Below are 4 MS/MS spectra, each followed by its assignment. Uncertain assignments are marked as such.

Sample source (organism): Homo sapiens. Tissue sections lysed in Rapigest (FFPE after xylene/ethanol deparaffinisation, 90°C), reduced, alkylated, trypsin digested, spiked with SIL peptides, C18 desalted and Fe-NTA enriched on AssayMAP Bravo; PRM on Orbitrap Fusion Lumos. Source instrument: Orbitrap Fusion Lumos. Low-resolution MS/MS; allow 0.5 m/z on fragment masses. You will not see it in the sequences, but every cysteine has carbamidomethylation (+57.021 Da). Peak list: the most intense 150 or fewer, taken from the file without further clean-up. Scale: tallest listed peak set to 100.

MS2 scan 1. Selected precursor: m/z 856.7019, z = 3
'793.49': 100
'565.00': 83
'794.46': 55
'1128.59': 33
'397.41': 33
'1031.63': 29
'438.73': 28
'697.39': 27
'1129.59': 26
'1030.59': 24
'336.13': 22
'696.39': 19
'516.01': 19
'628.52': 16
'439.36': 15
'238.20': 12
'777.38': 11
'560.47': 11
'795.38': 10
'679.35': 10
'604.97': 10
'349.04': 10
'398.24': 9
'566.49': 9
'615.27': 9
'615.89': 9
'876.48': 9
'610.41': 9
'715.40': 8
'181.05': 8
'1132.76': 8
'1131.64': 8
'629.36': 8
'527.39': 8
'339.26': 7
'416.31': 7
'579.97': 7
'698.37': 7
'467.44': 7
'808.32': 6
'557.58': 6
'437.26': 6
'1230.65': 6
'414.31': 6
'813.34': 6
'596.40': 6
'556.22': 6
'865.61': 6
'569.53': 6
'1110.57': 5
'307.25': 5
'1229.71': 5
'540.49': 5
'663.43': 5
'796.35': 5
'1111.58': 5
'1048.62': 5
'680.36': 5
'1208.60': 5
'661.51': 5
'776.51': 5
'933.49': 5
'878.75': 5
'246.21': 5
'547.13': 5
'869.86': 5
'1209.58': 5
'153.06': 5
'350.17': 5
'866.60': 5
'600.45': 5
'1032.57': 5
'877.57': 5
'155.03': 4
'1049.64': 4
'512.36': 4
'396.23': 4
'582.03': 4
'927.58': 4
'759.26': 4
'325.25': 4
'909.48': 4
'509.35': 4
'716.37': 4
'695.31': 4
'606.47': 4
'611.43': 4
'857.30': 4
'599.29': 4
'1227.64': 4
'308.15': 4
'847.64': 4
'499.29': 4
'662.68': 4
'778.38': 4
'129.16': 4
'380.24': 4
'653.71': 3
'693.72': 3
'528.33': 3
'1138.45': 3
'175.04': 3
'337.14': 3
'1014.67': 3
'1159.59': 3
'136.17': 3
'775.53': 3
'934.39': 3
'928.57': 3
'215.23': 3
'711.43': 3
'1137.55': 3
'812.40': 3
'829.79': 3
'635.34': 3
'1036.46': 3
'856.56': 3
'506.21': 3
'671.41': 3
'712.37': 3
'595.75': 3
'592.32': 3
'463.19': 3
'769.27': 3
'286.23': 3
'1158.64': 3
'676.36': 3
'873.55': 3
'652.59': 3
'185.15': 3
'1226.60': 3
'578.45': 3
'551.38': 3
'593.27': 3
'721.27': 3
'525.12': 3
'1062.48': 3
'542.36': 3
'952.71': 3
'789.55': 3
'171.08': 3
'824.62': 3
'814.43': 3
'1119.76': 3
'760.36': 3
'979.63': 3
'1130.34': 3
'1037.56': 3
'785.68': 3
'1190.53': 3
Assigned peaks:
512.36 y4
599.29 y5 +S
696.39 y6 +P
349.04 y6++
793.49 y7 +P
397.41 y7++
1031.63 y9 +GT(ph)
1128.59 y10 +P
615.27 y11++ +T
246.21 b3 +SGT
813.34 b8
1226.60 b13
679.35 y6-NH3
876.48 y8-H3PO4
438.73 y8-H3PO4++
933.49 y9-H3PO4
1030.59 y10-H3PO4
516.01 y10-H3PO4++
1131.64 y11-H3PO4
566.49 y11-H3PO4++
416.31 b5-H3PO4
715.40 b8-H3PO4
604.97 b13-H2O++
565.00 b13-H3PO4++ or y10++
136.17 Imm-Y
680.36 y6-NH3 M+1
716.37 b8-H3PO4 M+1
794.46 y7 M+1
814.43 b8 M+1
877.57 y8-H3PO4 M+1
934.39 y9-H3PO4 M+1
1032.57 y9 M+1
1129.59 y10 M+1
Candidates, best first:
  SGTST(ph)PTTPGSTAITPGT(ph)PPSYSSR [weak]
  SGTS(ph)TPTTPGSTAITPGT(ph)PPSYSSR [very weak]
  S(ph)GTSTPTTPGSTAITPGT(ph)PPSYSSR [very weak]
Same sequence; the site is what is uncertain.
Source protein: Microtubule-associated protein 2 (MAP2, P11137)
Position in protein: 1588-1612

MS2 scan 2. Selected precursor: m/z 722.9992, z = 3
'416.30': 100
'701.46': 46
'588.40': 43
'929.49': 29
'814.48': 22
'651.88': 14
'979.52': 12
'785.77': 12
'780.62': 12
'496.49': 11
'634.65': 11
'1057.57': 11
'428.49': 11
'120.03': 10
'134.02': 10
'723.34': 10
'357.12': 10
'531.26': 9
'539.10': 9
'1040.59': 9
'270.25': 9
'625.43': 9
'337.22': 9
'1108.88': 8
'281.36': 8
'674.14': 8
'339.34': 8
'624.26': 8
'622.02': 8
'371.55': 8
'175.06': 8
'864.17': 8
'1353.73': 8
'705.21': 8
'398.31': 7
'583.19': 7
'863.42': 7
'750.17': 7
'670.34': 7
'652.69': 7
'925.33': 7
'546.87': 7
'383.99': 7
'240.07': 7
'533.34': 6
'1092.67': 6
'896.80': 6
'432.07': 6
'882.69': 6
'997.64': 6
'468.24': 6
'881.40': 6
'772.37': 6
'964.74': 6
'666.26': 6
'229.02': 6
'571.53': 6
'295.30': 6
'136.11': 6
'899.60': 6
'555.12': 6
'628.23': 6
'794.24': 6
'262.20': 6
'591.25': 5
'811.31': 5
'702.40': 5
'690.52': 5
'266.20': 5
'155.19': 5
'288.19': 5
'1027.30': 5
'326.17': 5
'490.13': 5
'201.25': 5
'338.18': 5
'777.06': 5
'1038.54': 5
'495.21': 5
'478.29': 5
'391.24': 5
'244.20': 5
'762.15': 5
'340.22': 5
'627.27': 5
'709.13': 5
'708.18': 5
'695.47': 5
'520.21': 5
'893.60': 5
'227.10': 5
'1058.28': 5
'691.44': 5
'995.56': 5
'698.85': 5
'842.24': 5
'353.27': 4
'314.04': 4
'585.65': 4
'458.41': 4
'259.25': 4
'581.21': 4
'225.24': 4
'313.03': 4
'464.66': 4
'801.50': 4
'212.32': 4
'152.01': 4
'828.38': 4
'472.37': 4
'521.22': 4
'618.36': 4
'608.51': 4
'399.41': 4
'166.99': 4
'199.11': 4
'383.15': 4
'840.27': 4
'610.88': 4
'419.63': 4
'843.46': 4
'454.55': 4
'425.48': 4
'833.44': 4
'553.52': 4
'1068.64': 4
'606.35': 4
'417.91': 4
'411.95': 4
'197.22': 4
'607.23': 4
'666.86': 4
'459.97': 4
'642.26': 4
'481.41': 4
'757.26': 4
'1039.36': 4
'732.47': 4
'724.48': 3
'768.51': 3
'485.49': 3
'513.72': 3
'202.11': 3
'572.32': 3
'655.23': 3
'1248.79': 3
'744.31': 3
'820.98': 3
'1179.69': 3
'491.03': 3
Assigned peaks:
416.30 y4
531.26 y5 +D
588.40 y6 +G
701.46 y7 +L
814.48 y8 +I
929.49 y9 +D
1057.57 y10 +Q
1040.59 y19++
175.06 b2 +SS
655.23 b6
670.34 b7-H3PO4
979.52 b9-H2O
702.40 y7 M+1
Candidates, best first:
  SSSS(ph)PELQTLQDILGDPGDK [weak]
  S(ph)SSSPELQTLQDILGDPGDK [very weak]
  SSS(ph)SPELQTLQDILGDPGDK [very weak]
  SSSSPELQT(ph)LQDILGDPGDK [very weak]
Same sequence; the site is what is uncertain.
Source protein: Tuberin (TSC2, P49815)
Position in protein: 1385-1404

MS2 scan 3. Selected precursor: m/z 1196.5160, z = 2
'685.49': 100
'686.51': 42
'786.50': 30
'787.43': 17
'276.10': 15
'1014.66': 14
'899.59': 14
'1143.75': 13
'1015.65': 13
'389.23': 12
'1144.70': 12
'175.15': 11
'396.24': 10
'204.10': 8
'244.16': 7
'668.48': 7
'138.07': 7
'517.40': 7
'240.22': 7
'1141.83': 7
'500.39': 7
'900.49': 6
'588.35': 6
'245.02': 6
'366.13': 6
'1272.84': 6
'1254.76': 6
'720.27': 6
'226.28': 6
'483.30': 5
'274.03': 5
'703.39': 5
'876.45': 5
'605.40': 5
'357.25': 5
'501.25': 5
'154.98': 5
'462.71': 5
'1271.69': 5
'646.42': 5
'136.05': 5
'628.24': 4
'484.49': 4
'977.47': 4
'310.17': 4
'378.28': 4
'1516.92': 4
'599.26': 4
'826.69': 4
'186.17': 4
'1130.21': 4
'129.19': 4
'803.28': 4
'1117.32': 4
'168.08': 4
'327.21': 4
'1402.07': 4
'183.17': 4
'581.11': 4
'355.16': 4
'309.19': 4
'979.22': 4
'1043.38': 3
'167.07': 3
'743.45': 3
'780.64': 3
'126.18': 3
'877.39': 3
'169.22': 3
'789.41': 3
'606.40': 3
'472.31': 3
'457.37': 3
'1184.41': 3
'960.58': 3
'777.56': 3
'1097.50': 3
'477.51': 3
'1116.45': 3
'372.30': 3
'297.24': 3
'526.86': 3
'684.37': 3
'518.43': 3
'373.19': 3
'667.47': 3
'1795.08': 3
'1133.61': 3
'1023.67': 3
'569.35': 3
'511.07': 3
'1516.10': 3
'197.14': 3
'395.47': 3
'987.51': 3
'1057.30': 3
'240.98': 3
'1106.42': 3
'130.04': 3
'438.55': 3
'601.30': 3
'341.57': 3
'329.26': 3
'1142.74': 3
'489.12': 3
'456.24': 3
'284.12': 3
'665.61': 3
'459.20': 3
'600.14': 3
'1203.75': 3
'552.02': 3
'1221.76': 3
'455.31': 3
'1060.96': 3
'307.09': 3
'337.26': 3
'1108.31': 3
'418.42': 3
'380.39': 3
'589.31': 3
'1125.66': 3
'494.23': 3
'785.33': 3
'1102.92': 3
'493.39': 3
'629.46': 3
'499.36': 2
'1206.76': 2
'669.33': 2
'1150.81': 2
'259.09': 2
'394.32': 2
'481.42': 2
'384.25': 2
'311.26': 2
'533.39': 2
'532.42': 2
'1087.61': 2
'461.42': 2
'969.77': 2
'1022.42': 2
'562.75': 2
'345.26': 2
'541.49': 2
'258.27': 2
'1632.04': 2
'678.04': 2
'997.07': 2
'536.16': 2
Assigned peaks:
276.10 y2 +TR
389.23 y3 +L
517.40 y4 +Q
588.35 y5 +A
685.49 y6 +P
786.50 y7 +T
899.59 y8 +L
1014.66 y9 +D
1143.75 y10 +E
1271.69 y11 +Q
599.26 b6
877.39 b8 +YD
372.30 y3-NH3
499.36 y4-H2O
667.47 y6-H2O
1125.66 y10-H2O
244.16 b3-H2O
357.25 b4-H2O
501.25 b6-H3PO4
175.15 b2 or y1
136.05 Imm-Y
518.43 y4 M+1
589.31 y5 M+1
686.51 y6 M+1
787.43 y7 M+1
900.49 y8 M+1
Candidates, best first:
  SSSLGS(ph)YDDEQEDLTPAQLTR [weak]
  SSS(ph)LGSYDDEQEDLTPAQLTR [very weak]
  S(ph)SSLGSYDDEQEDLTPAQLTR [very weak]
  SS(ph)SLGSYDDEQEDLTPAQLTR [very weak]
Same sequence; the site is what is uncertain.
Source protein: Protein FAM13A (FAM13A, O94988)
Position in protein: 650-670

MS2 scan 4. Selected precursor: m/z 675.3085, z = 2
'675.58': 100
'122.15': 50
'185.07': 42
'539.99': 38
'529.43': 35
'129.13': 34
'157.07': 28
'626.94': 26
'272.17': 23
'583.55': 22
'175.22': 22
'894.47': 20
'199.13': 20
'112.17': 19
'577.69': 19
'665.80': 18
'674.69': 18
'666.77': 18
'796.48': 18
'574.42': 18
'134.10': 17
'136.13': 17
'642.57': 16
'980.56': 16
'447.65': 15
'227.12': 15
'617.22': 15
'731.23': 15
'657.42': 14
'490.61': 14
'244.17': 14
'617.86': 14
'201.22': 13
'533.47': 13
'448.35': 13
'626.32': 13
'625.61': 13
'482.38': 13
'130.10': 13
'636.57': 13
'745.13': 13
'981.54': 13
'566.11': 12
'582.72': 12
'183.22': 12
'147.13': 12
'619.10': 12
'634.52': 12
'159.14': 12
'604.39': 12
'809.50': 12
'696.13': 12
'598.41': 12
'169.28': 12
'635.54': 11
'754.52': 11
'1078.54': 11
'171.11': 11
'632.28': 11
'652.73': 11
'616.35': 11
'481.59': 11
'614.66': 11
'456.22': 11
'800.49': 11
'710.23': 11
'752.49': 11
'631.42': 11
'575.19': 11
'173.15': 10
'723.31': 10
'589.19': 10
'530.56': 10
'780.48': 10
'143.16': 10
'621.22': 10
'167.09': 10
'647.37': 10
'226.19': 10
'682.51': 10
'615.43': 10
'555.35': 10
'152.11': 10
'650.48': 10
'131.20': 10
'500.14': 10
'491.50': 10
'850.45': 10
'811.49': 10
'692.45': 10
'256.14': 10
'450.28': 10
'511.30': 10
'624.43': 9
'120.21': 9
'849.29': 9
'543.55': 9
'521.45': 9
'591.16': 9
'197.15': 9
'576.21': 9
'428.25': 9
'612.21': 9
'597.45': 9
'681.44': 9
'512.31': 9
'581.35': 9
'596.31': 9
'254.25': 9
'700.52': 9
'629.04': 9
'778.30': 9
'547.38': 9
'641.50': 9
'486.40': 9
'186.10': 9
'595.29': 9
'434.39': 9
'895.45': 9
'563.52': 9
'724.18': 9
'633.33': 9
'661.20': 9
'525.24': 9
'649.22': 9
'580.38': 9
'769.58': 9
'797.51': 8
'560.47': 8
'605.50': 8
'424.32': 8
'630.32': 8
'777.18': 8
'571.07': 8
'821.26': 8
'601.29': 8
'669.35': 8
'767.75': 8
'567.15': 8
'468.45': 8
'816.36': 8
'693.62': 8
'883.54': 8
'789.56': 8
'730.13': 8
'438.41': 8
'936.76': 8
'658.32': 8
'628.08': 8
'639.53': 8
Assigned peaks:
175.22 y1 +R
529.43 y5
894.47 y8 +PTS(ph)
1078.54 y10 +PS
539.99 y10++
583.55 y11++ +S
185.07 b2 +SP
272.17 b3 +S
456.22 b5 +PS
821.26 b8 +PTS(ph)
511.30 y5-H2O
598.41 y6-H3PO4
796.48 y8-H3PO4
883.54 y9-H3PO4
980.56 y10-H3PO4
167.09 b2-H2O
254.25 b3-H2O
244.17 a3
428.25 a5
157.07 a2 or y1-H2O
530.56 y5 M+1
797.51 y8-H3PO4 M+1
895.45 y8 M+1
Candidates, best first:
  SPSPSPTS(ph)PGSLR [moderate]
  SPSPSPT(ph)SPGSLR [very weak]
Same sequence; the site is what is uncertain.
Source protein: Serine/threonine-protein kinase DCLK1 (DCLK1, O15075)
Position in protein: 330-342